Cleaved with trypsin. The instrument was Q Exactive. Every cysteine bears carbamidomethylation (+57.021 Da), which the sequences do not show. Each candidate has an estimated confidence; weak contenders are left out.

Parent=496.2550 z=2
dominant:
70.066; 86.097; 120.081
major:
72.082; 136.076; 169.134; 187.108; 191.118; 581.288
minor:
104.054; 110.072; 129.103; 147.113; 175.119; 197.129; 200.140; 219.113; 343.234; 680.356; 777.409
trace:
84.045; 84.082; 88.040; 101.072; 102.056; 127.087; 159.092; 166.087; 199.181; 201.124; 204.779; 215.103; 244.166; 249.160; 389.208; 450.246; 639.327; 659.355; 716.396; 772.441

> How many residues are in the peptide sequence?
8 amino acid residues.

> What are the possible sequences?
* DVPVMQFR [0.98]

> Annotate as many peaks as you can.
70.066 [imm P] | 120.081 [imm F] | 187.108 [a2] | 581.288 [y4] | 169.134 [int VP-CO] | 72.082 [imm V] | 680.356 [y5] | 777.409 [y6] | 197.129 [int VP] | 175.119 [y1] | 104.054 [imm M] | 389.208 [y6^2] | 215.103 [b2] | 450.246 [y3] | 84.045 [imm Q-NH3] | 88.040 [a1] | 101.072 [imm Q]

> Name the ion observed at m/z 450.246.
For m/z 450.246, the assignment is y3: the last 3 residues (QFR), charge 1+.

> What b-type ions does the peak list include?
b2.

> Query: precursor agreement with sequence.
The computed m/z is 496.2551; the error is therefore -0.2 ppm.

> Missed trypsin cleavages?
No missed cleavages.